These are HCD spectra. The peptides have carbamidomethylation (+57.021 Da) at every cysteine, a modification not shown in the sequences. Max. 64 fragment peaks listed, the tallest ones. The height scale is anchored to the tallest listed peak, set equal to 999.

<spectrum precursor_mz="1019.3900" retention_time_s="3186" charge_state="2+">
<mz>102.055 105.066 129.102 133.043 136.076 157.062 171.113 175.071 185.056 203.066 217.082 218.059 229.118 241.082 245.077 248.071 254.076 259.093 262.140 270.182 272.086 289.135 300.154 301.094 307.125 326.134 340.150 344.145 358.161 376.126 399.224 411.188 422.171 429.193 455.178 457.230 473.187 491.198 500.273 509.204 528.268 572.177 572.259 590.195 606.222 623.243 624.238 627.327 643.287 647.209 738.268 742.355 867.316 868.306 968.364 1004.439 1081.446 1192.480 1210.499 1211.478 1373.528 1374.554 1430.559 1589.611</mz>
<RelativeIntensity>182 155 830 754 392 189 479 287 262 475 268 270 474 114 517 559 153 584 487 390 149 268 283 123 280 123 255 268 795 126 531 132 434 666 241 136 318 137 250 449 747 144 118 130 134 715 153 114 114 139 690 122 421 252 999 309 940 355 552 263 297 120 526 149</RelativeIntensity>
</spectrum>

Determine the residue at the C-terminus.
D (aspartate).

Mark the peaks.
262.14 y2 +KD; 422.17 y3 +C; 509.20 y4 +S; 623.24 y5 +N; 738.27 y6 +D; 867.32 y7 +E; 968.36 y8 +T; 1081.45 y9 +L; 1210.50 y10 +E; 1430.56 y12 +GY; 203.07 b2 +DS; 491.20 y4-18; 606.22 y5-17; 1192.48 y10-18; 185.06 b2-18; 272.09 b3-18; 590.20 b6-18; 647.21 b7-18; 175.07 a2; 217.08 int. ED-28; 218.06 int. CG; 245.08 int. ED; 248.07 int. SC; 289.14 int. CK; 376.13 int. CGTG; 102.06 imm. E; 133.04 imm. C(cam); 136.08 imm. Y

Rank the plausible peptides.
DSSCGTGYELTEDNSCKD
Estimated probability: 99%
Runners-up: n/a

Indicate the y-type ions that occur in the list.
y2, y3, y4, y5, y6, y7, y8, y9, y10 and y12.

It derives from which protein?
Fibulin-1 (FBLN1, P23142), residues 245 to 262.

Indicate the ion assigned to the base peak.
The signal at m/z 968.364 is annotated y8: the last 8 residues (TEDNSCKD), charge 1+.